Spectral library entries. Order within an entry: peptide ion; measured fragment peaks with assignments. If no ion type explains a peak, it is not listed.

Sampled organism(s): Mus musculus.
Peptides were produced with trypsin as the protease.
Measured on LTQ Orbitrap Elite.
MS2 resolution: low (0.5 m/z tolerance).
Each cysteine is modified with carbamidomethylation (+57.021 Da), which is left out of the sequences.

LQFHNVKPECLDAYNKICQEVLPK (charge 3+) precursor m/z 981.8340
-----
732.10(17.3) y12^2
858.49(9.5) b14^2
873.53(11.3) y7
964.50(26.8) b8
1039.02(23.6) y17^2
1103.40(21.0) y18^2
1152.88(15.8) y19^2
1228.57(9.6) y10
1244.58(11.9) b20^2
1278.39(14.7) y21^2
1351.05(100.0) b22^2
1463.62(31.2) b12-18
1464.79(14.2) b12-18+i
1481.71(8.9) b12
1482.76(9.7) b12+i
-----
Estimated confidence: almost certain, 99%

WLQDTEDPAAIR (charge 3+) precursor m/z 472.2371
-----
300.26(18.7) b2
387.26(21.2) b6^2
428.33(16.8) b3
430.34(10.0) y4
558.47(100.0) y10^2
644.54(7.9) b5
-----
Estimated confidence: almost certain, 98%